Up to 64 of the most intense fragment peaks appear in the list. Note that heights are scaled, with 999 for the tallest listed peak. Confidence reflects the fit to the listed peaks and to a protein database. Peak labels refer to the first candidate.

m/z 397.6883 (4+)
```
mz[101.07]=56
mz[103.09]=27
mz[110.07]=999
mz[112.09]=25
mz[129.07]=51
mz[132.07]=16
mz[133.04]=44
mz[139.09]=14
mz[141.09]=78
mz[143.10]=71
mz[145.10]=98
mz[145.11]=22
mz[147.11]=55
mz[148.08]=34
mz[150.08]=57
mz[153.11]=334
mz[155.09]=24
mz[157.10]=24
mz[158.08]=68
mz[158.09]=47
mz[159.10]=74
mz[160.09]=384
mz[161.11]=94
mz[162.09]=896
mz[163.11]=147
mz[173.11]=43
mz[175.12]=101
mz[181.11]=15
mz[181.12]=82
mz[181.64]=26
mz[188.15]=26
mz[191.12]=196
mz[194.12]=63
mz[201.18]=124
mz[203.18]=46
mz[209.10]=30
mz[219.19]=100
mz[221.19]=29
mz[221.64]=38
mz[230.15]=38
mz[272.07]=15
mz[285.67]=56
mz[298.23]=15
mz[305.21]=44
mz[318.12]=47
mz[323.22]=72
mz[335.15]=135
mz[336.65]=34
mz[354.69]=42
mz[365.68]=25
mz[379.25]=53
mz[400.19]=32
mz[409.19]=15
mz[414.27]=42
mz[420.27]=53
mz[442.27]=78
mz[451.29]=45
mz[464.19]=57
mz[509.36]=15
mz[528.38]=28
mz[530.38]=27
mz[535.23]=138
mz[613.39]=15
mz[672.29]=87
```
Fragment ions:
y1: 175.12
y2: 335.15
y3: 464.19
y4: 535.23
y5: 672.29
y5^2+: 336.65
b1: 442.27
b1^2+: 221.64
b2^2+: 285.67
b3^2+: 365.68
b4^2+: 409.19
y1-17: 158.09
y2-17: 318.12
b4-18^2+: 400.19
a1: 414.27
immonium Q: 101.07
immonium H: 110.07
immonium R-17: 112.09
immonium C(cam): 133.04
Peptide matches:
1) (+304.21)-HQC(+57.02)SVHAEC(+57.02)R (prob. 99%)
Chemical formula: C56[13C]7H102N23[15N]O20S2 | Precursor error: -6.8 ppm | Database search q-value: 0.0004 | Protein: Nidogen-1 (NID1, P14543) | Species: Homo sapiens

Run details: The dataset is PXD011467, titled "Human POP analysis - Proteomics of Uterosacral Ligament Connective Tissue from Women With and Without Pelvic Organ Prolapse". The origin of the sample is Homo sapiens. Sample conditions: material: uterosacral ligament connective tissue. Peptides were generated by digestion with trypsin. Spectra were acquired on Q Exactive.